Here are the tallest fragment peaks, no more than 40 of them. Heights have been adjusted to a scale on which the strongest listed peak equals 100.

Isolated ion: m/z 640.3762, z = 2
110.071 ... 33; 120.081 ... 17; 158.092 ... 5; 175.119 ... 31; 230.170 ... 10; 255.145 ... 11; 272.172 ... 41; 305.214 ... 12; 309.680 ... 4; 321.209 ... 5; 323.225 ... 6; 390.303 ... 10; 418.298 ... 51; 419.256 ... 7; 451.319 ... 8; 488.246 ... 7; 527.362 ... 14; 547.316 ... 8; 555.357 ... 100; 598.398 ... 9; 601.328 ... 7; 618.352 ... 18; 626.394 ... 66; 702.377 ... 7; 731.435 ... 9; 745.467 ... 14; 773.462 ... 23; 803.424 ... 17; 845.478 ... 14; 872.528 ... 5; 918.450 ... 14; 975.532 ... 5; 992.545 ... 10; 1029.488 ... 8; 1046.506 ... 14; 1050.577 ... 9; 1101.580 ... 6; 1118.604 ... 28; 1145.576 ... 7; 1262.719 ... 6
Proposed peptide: [TMTpro]-NQAINFLR
Posterior probability: 0.99
Mods: a TMTpro tag on the N-terminus; Matched intensity: 20%; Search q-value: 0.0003; Protein match: Charged multivesicular body protein 1B2 (Chmp1b2, Q9CQD4); Position in protein: 60-67; Organism: Mus musculus
Peak assignments: immonium F 120.081; y1-NH3 158.092; y1 175.119; cleaved tag 305.214; b1 419.256; b2 547.316; b3-NH3 601.328; b3 618.352; b4 731.435; b5 845.478; b6 992.545

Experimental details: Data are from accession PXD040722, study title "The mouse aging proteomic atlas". Sampled organism(s): Mus musculus. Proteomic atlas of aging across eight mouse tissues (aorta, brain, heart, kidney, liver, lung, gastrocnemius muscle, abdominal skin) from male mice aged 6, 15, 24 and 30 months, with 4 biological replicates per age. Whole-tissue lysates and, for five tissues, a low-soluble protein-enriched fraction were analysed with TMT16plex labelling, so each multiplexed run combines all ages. Conditions of this sample: strain: C57BL/6J; genotype: wild type; mixed in run: ages 6, 15, 24 and 30 months. Proteins were cut into peptides with trypsin. Mass spectrometer: Orbitrap Fusion Lumos.